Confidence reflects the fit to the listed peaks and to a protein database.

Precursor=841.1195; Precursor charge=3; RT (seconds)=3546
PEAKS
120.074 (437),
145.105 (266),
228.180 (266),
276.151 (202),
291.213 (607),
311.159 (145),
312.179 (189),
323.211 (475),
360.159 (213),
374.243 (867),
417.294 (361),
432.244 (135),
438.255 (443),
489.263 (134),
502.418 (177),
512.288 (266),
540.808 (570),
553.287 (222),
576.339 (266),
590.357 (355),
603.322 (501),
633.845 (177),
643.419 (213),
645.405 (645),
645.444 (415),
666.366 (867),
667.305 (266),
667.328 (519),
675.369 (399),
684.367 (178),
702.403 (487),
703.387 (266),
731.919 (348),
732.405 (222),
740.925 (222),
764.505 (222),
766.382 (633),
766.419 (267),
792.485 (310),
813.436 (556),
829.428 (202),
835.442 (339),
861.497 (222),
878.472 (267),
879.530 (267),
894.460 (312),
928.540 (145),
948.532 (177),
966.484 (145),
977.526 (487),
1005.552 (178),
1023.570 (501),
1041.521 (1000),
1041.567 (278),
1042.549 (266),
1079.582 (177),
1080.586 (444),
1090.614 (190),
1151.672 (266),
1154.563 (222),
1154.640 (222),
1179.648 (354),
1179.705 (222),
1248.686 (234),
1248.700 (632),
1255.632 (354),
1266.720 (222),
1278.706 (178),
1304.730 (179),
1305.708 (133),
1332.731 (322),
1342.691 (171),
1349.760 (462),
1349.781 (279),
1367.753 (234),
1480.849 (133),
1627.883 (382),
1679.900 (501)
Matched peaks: 291.213 y1 +K[+144.1021], 438.255 y2 +M[+15.9949], 553.287 y3 +D, 667.328 y4 +N, 766.382 y5 +V, 894.460 y6 +Q, 1041.521 y7 +F, 1255.632 y9 +TI, 1342.691 y10 +S, 645.405 b3 +[+144.1021]-K[+144.1021]LD, 323.211 b3^2, 792.485 b4 +F, 879.530 b5 +S, 1023.570 b7 +SG, 512.288 b7^2, 1080.586 b8 +G, 540.808 b8^2, 1179.648 b9 +V, 633.845 b10^2 +S, 1367.753 b11 +T, 684.367 b11^2, 1480.849 b12 +I, 740.925 b12^2, 1627.883 b13 +F, 878.472 b14^2 +Q, 1042.549 b17^2 +VND, 603.322 y4-64, 861.497 b5-18, 948.532 b6-18, 1005.552 b7-18, 1248.686 b10-18, 675.369 b11-18^2, 731.919 b12-18^2, 732.405 b12-17^2, 1151.672 a9, 835.442 prec-17^3
Possible sequences:
- [+144.1021]-K[+144.1021]LDFSSGGVSTIFQVNDM[+15.9949]K[+144.1021]	99%
Modified residues: an iTRAQ 4-plex tag on the N-terminus, an iTRAQ 4-plex tag on K1, oxidation on M18 and an iTRAQ 4-plex tag on K19; Molecular formula: C103[13C]9H181N26[15N]3O34S; Monoisotopic mass: 2520.3259 Da; Mass error: +4.3 ppm; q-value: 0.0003; Precursor neutral mass: 2520.337 Da

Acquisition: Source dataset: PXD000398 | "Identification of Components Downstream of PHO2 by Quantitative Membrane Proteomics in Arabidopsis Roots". Organism: Arabidopsis thaliana. Experimental condition: material: root; fraction: SCX fraction 48. Protein cleavage by trypsin. Measured on TripleTOF 5600.